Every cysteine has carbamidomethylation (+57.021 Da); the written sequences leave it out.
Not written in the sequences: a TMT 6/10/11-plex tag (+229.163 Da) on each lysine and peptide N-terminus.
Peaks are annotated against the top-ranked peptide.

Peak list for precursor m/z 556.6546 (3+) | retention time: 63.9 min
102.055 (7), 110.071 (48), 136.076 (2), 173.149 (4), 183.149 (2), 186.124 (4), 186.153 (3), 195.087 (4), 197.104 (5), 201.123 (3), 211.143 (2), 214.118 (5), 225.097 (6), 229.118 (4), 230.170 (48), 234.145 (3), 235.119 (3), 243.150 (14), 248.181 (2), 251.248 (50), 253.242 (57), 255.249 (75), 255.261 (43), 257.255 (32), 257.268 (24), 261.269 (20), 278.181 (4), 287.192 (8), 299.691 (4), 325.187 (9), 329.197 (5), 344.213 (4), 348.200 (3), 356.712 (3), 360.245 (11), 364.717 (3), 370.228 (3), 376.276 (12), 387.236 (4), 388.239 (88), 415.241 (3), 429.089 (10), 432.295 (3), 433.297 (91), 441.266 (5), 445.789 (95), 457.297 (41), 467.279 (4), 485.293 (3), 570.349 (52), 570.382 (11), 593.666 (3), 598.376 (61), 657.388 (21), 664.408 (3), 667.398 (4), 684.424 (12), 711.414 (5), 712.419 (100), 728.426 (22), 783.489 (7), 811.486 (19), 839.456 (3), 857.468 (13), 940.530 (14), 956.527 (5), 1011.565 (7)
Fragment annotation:
mz,ion
102.055,immonium E
110.071,immonium H
183.149,internal-PI-CO
186.124,internal-NV-CO
195.087,internal-HG
197.104,internal-SH-CO
201.123,internal-VE-CO
211.143,internal-PI
214.118,internal-NV
225.097,internal-SH
229.118,internal-VE
230.170,whole tag
287.192,b1
325.187,internal-PIN
329.197,y4²⁺
360.245,a2
364.717,y5²⁺
370.228,b2-H2O
376.276,y1
388.239,b2
433.297,y2
457.297,a3
467.279,b3-H2O
485.293,b3
570.382,a4
598.376,b4
657.388,y4
684.424,a5
712.419,b5
728.426,y5
783.489,a6
811.486,b6
839.456,y6-H2O
857.468,y6
940.530,b7
1011.565,b8
Putative peptide: GTPINVEASHGK (confidence 99%)
Modified residues: only the fixed ones
Matched intensity: 56%
Bond coverage: 10 of 11
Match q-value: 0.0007
Organism: Cyprinodon variegatus
Observed mass: 1666.942 Da
Specificity: one end was not made by the enzyme
Order not fixed by the main ion series: S9-H10

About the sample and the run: Material from Cyprinodon variegatus was analysed. Recorded for this sample: run type: fraction series; material: liver; sex: male; TMT mix: 5 ethinyl estradiol 100 ng/L pools and 5 solvent control (DMSO) pools; time: 7 days exposure. The digest was prepared with trypsin. The measurements were made on LTQ Orbitrap Elite.